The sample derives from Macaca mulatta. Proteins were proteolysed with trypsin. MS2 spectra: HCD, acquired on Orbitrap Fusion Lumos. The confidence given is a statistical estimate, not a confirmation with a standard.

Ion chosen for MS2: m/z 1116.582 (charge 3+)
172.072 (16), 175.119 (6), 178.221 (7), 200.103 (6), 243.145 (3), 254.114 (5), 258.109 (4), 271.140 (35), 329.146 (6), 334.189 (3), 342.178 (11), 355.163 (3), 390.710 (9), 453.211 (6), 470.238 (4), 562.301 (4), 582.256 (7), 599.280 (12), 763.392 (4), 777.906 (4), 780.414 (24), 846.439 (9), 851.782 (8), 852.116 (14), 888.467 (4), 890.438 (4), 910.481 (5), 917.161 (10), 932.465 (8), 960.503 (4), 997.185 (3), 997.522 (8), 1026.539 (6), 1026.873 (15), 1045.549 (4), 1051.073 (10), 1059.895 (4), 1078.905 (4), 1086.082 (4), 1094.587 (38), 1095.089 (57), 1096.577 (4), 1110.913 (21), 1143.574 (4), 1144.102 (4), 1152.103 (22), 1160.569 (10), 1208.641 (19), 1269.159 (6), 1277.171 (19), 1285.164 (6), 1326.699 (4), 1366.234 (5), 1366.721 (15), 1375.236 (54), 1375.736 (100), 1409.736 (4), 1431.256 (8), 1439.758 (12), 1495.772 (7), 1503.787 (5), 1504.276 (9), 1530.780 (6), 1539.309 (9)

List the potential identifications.
#1 NGVAQEPVHLDSPAIKHQFLLTGDTQGRYR, probability 99%

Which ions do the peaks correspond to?
172.072 (b2) | 175.119 (y1) | 200.103 (internal-AQ) | 243.145 (a3) | 254.114 (b3-NH3) | 258.109 (internal-QE) | 271.140 (b3) | 329.146 (internal-AQE) | 334.189 (internal-PVH) | 342.178 (b4) | 355.163 (internal-QEP) | 390.710 (y6++) | 453.211 (b5-NH3) | 470.238 (b5) | 562.301 (internal-PVHLD) | 582.256 (b6-NH3) | 599.280 (b6) | 763.392 (y6-NH3) | 777.906 (y13++) | 780.414 (y6) | 846.439 (y14++) | 888.467 (b17-H2O++) | 910.481 (y15++) | 932.465 (b9) | 1026.539 (y27+++) | 1026.873 (y27+++ M+1) | 1045.549 (b10) | 1051.073 (y18++) | 1086.082 (y19-NH3++) | 1094.587 (y19++) | 1095.089 (y19++ M+1) | 1110.913 (parent-NH3+++) | 1152.103 (y20++) | 1160.569 (b11) | 1208.641 (y21++) | 1277.171 (y22++) | 1326.699 (y23++) | 1366.234 (y24-H2O++) | 1366.721 (y24-NH3++) | 1375.236 (y24++) | 1375.736 (y24++ M+1) | 1409.736 (y12-NH3) | 1431.256 (y25-NH3++) | 1439.758 (y25++) | 1503.787 (y26++) | 1504.276 (y26++ M+1) | 1530.780 (y27-NH3++) | 1539.309 (y27++)